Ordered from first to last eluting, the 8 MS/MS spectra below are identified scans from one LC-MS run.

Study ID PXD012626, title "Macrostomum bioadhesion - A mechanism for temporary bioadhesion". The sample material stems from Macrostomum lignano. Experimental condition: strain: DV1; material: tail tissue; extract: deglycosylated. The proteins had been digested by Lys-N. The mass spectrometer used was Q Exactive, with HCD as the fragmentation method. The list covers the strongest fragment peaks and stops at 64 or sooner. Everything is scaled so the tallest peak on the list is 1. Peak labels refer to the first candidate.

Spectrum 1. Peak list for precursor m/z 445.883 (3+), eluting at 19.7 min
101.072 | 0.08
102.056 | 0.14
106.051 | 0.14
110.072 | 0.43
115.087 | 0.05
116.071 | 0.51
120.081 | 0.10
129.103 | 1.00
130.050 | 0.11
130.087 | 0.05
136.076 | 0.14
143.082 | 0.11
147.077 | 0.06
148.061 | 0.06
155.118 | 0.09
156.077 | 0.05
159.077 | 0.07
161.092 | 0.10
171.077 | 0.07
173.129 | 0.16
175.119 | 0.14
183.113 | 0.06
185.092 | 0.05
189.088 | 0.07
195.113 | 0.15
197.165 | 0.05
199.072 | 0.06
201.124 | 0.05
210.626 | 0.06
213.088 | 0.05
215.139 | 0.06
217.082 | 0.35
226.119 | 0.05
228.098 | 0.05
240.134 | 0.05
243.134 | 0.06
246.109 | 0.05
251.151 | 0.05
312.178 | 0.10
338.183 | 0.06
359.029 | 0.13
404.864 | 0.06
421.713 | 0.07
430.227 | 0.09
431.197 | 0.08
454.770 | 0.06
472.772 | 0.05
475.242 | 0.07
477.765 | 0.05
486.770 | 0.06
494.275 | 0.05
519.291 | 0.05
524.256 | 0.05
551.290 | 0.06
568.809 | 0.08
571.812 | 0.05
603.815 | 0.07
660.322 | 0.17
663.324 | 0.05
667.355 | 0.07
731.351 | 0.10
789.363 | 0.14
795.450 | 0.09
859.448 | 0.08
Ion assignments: 175.119 y1 +R, 338.183 y2 +Y, 475.242 y3 +H, 660.322 y5 +GQ, 789.363 y6 +E, 189.088 b2 +ST, 171.077 b2-H2O, 161.092 a2, 101.072 Imm-Q, 102.056 Imm-E, 110.072 Imm-H, 136.076 Imm-Y
Matches:
- STTGSLEGQHYR (95%)
Mods: none
Chemical formula: C55H86N18O21
Theoretical neutral mass: 1334.6215 Da
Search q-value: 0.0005
Stretches of unproven order: S1-T2, T3-L6, G8-Q9

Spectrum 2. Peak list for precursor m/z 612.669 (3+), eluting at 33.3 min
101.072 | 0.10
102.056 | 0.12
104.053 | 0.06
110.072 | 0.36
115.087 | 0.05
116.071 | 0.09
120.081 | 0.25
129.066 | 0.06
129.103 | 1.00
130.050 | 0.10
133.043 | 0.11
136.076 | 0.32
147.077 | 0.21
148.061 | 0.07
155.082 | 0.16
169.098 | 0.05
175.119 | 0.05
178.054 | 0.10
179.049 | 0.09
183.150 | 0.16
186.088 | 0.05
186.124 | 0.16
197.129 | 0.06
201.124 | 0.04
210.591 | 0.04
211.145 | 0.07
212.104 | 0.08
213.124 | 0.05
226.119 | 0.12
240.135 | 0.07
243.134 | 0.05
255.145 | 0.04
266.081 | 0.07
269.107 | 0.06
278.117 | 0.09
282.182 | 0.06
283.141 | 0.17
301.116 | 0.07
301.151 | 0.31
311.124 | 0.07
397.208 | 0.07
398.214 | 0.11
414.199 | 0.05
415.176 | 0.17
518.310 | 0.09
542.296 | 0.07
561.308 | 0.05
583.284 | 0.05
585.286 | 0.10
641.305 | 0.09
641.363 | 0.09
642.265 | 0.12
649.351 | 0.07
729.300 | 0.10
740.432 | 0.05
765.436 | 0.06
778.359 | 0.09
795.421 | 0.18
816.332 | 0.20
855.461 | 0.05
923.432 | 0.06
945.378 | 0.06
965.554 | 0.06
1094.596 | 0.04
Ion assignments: 147.077 y1 +Q, 278.117 y2 +M, 415.176 y3 +H, 585.286 y5 +AV, 795.421 y7 +PI, 398.214 y7++, 301.151 b3 +KDG, 542.296 b5 +QL, 641.363 b6 +V, 740.432 b7 +V, 855.461 b8 +D, 129.066 y1-H2O, 130.050 y1-NH3, 226.119 b2-H2O, 283.141 b3-H2O, 282.182 int. PIA, 301.116 int. DGQ, 414.199 int. DGQL, 518.310 int. PIAVH, 649.351 int. PIAVHM, 101.072 Imm-Q, 104.053 Imm-M, 110.072 Imm-H
Matches:
- KDGQLVVDGKPIAVHMQ with an M+1 precursor (99%)
Mods: none
Chemical formula: C80H135N23O24S
Theoretical neutral mass: 1833.9771 Da
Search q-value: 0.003
Stretches of unproven order: K1-G3, Q4-L5, G9-K10, P11-I12, A13-V14

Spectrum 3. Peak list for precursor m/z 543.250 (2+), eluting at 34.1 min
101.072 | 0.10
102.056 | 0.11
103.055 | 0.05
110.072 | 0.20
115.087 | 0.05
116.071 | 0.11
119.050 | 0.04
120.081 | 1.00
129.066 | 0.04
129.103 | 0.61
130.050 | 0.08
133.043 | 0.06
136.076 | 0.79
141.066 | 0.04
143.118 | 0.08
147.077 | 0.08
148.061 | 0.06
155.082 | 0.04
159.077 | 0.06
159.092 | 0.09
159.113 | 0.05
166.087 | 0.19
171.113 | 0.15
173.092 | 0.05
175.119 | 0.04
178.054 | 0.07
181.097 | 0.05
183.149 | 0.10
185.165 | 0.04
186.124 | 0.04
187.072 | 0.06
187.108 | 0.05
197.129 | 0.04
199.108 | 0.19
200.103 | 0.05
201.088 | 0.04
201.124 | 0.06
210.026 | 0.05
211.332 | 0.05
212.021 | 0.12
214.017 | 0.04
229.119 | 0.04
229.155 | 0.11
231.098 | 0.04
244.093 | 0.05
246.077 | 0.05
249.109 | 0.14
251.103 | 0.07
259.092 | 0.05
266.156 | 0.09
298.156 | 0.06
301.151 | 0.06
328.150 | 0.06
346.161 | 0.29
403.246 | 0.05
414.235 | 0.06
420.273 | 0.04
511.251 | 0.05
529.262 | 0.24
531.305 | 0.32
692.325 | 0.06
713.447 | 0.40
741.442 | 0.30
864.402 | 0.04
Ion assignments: 166.087 y1 +F, 186.124 b2 +KG, 301.151 b3 +D, 414.235 b4 +L, 529.262 b5 +D, 692.325 b6 +Y, 199.108 b4-NH3++, 511.251 b5-H2O, 120.081 Imm-F, 136.076 Imm-Y
Matches:
- KGDLDYNNF (90%)
Mods: none
Chemical formula: C48H68N12O17
Theoretical neutral mass: 1084.4825 Da
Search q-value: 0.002
Stretches of unproven order: K1-G2

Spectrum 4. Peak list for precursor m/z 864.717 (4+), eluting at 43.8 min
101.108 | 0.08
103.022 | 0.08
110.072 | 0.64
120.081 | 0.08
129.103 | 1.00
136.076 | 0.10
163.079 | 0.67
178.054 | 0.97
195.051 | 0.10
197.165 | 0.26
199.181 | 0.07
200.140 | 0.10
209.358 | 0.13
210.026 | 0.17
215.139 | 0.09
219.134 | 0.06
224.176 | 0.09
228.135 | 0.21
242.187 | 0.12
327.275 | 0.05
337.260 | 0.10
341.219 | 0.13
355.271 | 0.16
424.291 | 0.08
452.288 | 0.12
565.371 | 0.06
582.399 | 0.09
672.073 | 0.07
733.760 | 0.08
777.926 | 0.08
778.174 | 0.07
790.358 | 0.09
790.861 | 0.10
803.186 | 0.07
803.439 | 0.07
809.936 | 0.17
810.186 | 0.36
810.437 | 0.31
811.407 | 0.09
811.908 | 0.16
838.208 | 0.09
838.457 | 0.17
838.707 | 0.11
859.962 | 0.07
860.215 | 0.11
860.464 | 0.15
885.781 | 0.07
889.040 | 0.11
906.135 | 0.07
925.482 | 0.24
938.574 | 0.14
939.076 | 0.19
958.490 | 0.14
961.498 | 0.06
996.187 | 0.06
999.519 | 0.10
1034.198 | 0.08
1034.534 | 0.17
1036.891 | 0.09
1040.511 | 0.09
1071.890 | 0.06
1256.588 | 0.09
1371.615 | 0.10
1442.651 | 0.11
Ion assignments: 219.134 y2 +LS, 925.482 y9, 1040.511 y10 +D, 1256.588 y12 +TD, 1371.615 y13 +D, 1442.651 y14 +A, 790.358 y15++ +H, 958.490 y28+++, 996.187 y29+++ +L, 1034.198 y30+++ +N, 1071.890 y31+++ +I, 242.187 b2 +KL, 355.271 b3 +I, 582.399 b5 +NL, 889.040 b17++, 938.574 b18++ +V, 733.760 b21+++ +HAD, 224.176 b2-H2O, 337.260 b3-H2O, 452.288 b4-NH3, 565.371 b5-NH3, 101.108 a1, 327.275 a3, 859.962 prec-H2O++++, 860.215 prec-NH3++++, 341.219 int. LIN, 110.072 Imm-H, 790.861 y15++ M+1, 860.464 prec-NH3++++ M+1, 939.076 b18++ M+1, 1034.534 y30+++ M+1
Matches:
- KLINLTGPNSIIGRSLVVHADTDDLGRGGHELS with an M+1 precursor (90%)
Mods: none
Chemical formula: C148H248N46O49
Theoretical neutral mass: 3453.8328 Da
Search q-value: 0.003
Stretches of unproven order: K1-L2, T6-V17, T22-D23, L25-E31, L32-S33

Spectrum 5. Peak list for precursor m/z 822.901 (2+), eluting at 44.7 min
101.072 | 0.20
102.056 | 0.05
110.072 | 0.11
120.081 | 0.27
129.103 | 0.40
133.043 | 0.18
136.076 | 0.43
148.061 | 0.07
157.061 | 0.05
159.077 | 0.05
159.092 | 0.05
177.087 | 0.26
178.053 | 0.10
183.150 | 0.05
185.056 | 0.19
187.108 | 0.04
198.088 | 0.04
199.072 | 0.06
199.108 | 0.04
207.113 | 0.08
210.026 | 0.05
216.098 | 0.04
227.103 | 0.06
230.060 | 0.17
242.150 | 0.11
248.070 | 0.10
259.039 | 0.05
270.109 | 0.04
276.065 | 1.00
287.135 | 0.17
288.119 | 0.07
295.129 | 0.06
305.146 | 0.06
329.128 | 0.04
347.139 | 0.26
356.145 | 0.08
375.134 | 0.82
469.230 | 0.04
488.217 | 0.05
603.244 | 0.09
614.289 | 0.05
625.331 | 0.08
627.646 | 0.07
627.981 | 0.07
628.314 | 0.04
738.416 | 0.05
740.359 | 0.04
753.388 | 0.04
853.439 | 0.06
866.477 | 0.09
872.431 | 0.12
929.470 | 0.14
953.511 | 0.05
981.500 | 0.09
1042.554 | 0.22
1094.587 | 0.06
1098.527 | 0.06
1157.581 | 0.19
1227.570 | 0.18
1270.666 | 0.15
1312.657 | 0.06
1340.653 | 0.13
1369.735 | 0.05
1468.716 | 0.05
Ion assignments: 177.087 y2 +SA, 305.146 y3 +Q, 929.470 y8, 1042.554 y9 +I, 1157.581 y10 +D, 1270.666 y11 +L, 1369.735 y12 +V, 276.065 b2 +C[Carbamidomethyl]D, 375.134 b3 +V, 488.217 b4 +L, 603.244 b5 +D, 872.431 b7 +IR, 1098.527 b9 +PE, 1227.570 b10 +E, 614.289 b10++, 1340.653 b11 +L, 1468.716 b12 +Q, 159.077 y2-H2O, 287.135 y3-H2O, 288.119 y3-NH3, 133.043 a1, 248.070 a2, 347.139 a3, 1312.657 a11, 198.088 int. QS-H2O, 199.108 int. PE-CO, 216.098 int. QS, 227.103 int. PE, 242.150 int. LQ, 356.145 int. PEE, 469.230 int. PEEL, 101.072 Imm-Q, 102.056 Imm-E
Matches:
- C[Carbamidomethyl]DVLDIRPEELQSA (99%)
Mods: carbamidomethylation on C1
Chemical formula: C68H113N19O26S
Theoretical neutral mass: 1643.7825 Da
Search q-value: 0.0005
Stretches of unproven order: C1-D2, P8-E9, S13-A14

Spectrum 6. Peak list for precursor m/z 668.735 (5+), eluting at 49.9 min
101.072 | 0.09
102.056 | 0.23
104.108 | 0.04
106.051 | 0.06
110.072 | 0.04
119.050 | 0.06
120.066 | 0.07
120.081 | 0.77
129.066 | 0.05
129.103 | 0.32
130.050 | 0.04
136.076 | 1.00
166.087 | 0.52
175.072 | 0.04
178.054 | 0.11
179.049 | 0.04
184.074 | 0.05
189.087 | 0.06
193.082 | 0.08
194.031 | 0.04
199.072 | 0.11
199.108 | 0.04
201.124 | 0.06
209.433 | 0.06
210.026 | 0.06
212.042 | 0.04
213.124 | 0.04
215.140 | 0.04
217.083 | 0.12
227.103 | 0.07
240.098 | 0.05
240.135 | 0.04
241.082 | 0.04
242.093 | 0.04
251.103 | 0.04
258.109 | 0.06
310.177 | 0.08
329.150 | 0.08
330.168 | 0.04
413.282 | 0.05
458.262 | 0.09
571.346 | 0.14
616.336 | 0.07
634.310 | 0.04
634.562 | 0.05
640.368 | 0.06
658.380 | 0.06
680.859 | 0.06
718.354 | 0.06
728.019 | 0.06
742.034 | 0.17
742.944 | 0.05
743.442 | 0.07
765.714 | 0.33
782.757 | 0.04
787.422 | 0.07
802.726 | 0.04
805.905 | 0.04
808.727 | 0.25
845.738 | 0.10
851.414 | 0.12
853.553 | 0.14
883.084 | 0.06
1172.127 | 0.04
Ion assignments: 616.336 y10++, 680.859 y11++ +E, 805.905 y13++ +SY, 718.354 y17+++, 742.034 y18+++ +A, 765.714 y19+++ +A, 808.727 y20+++ +E, 851.414 y21+++ +Q, 458.262 b4, 571.346 b5 +I, 658.380 b6 +S, 787.422 b7 +E, 199.108 b2-NH3, 640.368 b6-H2O, 330.168 int. SLE, 101.072 Imm-Q, 102.056 Imm-E, 136.076 Imm-Y
Matches:
- KSLEISEQEAAQREESYEETIRDLSERL with an M+1 precursor (90%)
Mods: none
Chemical formula: C139H228N40O55
Theoretical neutral mass: 3337.6274 Da
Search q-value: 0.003
Stretches of unproven order: K1-E4, Q12-E15, S16-Y17, E19-L28

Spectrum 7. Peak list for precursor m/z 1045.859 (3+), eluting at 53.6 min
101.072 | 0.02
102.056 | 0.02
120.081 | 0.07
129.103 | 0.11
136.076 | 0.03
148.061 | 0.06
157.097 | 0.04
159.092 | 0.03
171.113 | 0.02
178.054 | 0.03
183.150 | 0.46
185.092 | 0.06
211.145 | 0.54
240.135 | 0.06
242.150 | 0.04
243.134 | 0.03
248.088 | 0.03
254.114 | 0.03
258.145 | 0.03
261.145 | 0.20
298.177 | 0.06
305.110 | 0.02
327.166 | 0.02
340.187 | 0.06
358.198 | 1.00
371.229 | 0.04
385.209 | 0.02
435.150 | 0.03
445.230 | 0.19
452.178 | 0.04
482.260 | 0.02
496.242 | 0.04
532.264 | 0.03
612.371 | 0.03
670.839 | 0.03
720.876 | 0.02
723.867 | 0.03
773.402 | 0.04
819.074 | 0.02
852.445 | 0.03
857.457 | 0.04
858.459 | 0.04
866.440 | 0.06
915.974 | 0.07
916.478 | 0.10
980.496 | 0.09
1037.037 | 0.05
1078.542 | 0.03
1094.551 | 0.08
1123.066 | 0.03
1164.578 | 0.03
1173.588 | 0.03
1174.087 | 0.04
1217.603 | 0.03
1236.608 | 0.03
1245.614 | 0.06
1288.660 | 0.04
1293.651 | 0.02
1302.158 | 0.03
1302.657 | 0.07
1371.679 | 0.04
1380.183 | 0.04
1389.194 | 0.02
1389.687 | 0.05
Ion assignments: 148.061 y1 +E, 261.145 y2 +L, 358.198 y3 +P, 445.230 y4 +S, 532.264 y5 +S, 258.145 b2 +KE, 371.229 b3 +L, 612.371 b5 +QL, 1078.542 b9, 723.867 b12++ +PRD, 773.402 b13++ +V, 866.440 b14++ +W, 915.974 b15++ +V, 980.496 b16++ +E, 1037.037 b17++ +L, 1094.551 b18++ +D, 1123.066 b19++ +G, 1173.588 b20++ +T, 1245.614 b22++ +SG, 1302.158 b23++ +L, 1389.194 b25++ +SS, 243.134 y2-H2O, 340.187 y3-H2O, 240.135 b2-H2O, 482.260 b4-NH3, 298.177 b5-NH3++, 1164.578 b20-H2O++, 1236.608 b22-H2O++, 1293.651 b23-NH3++, 1380.183 b25-H2O++, 157.097 int. SP-CO, 171.113 int. GL, 183.150 int. PL-CO, 185.092 int. SP, 211.145 int. PL, 242.150 int. LQ, 385.209 int. LSSP, 101.072 Imm-Q, 102.056 Imm-E, 136.076 Imm-Y, 159.092 Imm-W, 916.478 b15++ M+1, 1174.087 b20++ M+1, 1302.657 b23++ M+1, 1389.687 b25++ M+1
Matches:
- KELQLSESYPRDVWVELDGTSGLSSPLE with an M+1 precursor (98%)
Mods: none
Chemical formula: C138H216N34O49
Theoretical neutral mass: 3133.5455 Da
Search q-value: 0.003
Stretches of unproven order: K1-E2, Q4-L5, S6-Y9, P10-D12, S21-G22

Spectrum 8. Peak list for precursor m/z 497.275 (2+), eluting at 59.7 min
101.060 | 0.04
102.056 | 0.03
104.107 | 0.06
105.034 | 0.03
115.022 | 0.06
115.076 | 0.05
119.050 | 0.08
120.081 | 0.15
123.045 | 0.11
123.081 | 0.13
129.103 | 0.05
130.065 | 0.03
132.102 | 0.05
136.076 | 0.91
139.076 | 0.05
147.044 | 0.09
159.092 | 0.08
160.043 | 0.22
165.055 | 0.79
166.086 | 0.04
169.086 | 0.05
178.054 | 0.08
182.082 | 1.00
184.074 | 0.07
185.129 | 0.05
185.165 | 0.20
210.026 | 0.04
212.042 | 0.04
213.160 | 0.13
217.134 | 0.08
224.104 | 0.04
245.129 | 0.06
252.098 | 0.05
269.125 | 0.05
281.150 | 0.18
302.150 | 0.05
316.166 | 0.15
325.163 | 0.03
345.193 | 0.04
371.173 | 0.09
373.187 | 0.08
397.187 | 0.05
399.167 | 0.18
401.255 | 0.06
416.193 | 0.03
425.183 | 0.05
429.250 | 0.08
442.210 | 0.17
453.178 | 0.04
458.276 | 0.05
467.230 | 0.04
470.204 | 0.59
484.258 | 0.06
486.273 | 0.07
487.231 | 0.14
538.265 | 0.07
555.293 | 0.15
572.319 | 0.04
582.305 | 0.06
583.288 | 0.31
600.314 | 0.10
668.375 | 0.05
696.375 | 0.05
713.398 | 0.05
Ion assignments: 182.082 y1 +Y, 281.150 y2 +V, 269.125 b3 +NGP, 416.193 b4 +F, 487.231 b5 +A, 600.314 b6 +I, 713.398 b7 +L, 252.098 b3-NH3, 399.167 b4-NH3, 470.204 b5-NH3, 582.305 b6-H2O, 583.288 b6-NH3, 696.375 b7-NH3, 572.319 a6, 185.129 int. AI, 185.165 int. LV-CO, 213.160 int. LV, 217.134 int. PF-CO, 245.129 int. PF, 302.150 int. GPF, 316.166 int. PFA, 373.187 int. GPFA, 429.250 int. PFAI, 120.081 Imm-F, 136.076 Imm-Y
Matches:
- NGPFAILVY (99%)
Mods: none
Chemical formula: C49H72N10O12
Theoretical neutral mass: 992.5331 Da
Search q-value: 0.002
Stretches of unproven order: N1-P3